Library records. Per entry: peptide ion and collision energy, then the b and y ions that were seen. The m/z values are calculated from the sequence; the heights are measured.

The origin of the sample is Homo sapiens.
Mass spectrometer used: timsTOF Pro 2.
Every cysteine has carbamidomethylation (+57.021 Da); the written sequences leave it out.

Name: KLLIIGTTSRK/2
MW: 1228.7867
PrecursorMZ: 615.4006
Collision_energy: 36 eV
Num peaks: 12
355.270 64 b_3
390.246 77 y_3
468.354 53 b_4
491.294 45 y_4
581.438 41 b_5
592.341 25 y_5
649.363 76 y_6
762.447 100 y_7
875.531 47 y_8
927.587 31 b_9
988.615 55 y_9
1101.699 18 y_10

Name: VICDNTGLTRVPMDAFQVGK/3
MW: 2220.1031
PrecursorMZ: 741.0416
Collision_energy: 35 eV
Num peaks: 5
488.217 49 b_4
729.366 100 b_13^2
731.398 47 y_13^2
1004.983 77 y_18^2
1061.525 55 y_19^2

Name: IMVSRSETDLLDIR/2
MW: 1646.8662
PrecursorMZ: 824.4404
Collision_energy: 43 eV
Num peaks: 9
288.203 100 y_2
403.230 31 y_3
629.398 40 y_5
803.408 55 b_7
1019.483 51 b_9
1061.547 29 y_9
1132.567 65 b_10
1217.648 55 y_10
1360.678 33 b_12

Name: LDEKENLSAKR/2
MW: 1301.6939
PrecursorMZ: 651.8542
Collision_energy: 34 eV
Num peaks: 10
358.161 67 b_3
374.251 48 y_3
461.283 100 y_4
486.256 56 b_4
574.367 54 y_5
688.410 85 y_6
817.453 49 y_7
945.548 42 y_8
1074.590 41 y_9
1189.617 34 y_10

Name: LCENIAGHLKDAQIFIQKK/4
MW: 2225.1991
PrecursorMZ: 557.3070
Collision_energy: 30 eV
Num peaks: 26
274.122 74 b_2
275.208 40 y_2
332.213 83 y_5^2
388.755 76 y_6^2
403.266 66 y_3
448.208 91 b_8^2
452.784 58 y_7^2
516.350 16 y_4
517.208 100 b_4
609.864 74 y_10^2
663.419 55 y_5
666.406 66 y_11^2
725.859 52 b_13^2
734.935 17 y_12^2
758.350 53 b_7
763.446 77 y_13^2
776.503 74 y_6
798.965 98 y_14^2
855.507 52 y_15^2
895.409 60 b_8
904.561 44 y_7
912.528 35 y_16^2
975.599 45 y_8
1090.625 14 y_9
1136.588 29 b_10
1218.720 36 y_10

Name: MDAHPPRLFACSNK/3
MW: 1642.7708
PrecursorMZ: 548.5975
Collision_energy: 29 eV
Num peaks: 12
247.075 65 b_2
455.171 41 b_4
498.258 52 y_8^2
508.218 37 y_4
546.785 52 y_9^2
568.787 44 b_10^2
595.311 100 y_10^2
663.840 54 y_11^2
699.359 36 y_12^2
756.872 40 y_13^2
1136.567 12 b_10
1189.615 22 y_10

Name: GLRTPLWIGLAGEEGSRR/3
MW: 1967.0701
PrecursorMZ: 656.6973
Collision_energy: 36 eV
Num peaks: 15
395.694 74 y_7^2
428.262 45 b_4
475.274 62 y_4
487.754 63 y_9^2
516.265 55 y_10^2
525.314 31 b_5
604.316 28 y_5
638.398 100 b_6
790.380 33 y_7
824.478 48 b_7
861.417 37 y_8
937.562 33 b_8
994.583 31 b_9
1031.523 23 y_10
1493.811 6 b_14

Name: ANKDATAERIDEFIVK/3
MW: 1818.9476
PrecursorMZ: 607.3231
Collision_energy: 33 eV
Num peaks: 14
314.182 42 b_3
429.209 78 b_4
593.297 27 b_11^2
635.376 51 y_5
657.818 42 b_12^2
660.862 100 y_11^2
696.380 69 y_12^2
731.352 72 b_13^2
753.894 98 y_13^2
787.894 99 b_14^2
817.941 38 y_14^2
863.487 38 y_7
1019.588 34 y_8
1219.668 6 y_10

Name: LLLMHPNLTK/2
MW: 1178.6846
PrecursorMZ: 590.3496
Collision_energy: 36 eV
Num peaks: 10
227.175 10 b_2
475.287 40 y_4
572.340 100 y_5
608.359 31 b_5
709.399 34 y_6
819.455 16 b_7
840.440 40 y_7
932.539 35 b_8
953.524 40 y_8
1066.608 16 y_9

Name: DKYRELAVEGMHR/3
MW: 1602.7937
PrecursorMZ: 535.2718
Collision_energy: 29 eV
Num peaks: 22
250.624 70 y_4^2
315.145 64 y_5^2
346.672 42 b_5^2
400.198 78 y_7^2
403.214 73 b_6^2
438.732 78 b_7^2
443.218 66 y_3
488.267 100 b_8^2
500.240 38 y_4
552.788 59 b_9^2
563.294 71 b_4
599.311 72 y_10^2
629.282 86 y_5
680.843 63 y_11^2
692.336 51 b_5
728.351 72 y_6
799.388 44 y_7
805.420 77 b_6
876.457 61 b_7
912.472 54 y_8
975.526 57 b_8
1041.515 48 y_9

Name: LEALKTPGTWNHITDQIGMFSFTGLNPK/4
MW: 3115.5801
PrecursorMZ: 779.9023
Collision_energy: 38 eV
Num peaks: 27
244.166 40 y_2
314.171 36 b_3
358.208 24 y_3
505.769 49 y_9^2
528.314 31 y_5
555.350 32 b_5
629.362 44 y_6
656.342 61 y_12^2
656.398 27 b_6
674.854 45 b_12^2
731.396 33 b_13^2
776.430 79 y_7
781.920 43 b_14^2
828.409 35 y_15^2
839.433 32 b_15^2
863.462 100 y_8
903.463 43 b_16^2
911.520 34 b_9
960.005 26 b_17^2
988.515 46 b_18^2
1010.501 13 y_18^2
1010.531 21 y_9
1054.036 57 b_19^2
1097.599 29 b_10
1127.570 31 b_20^2
1141.571 19 y_10
1198.593 14 y_11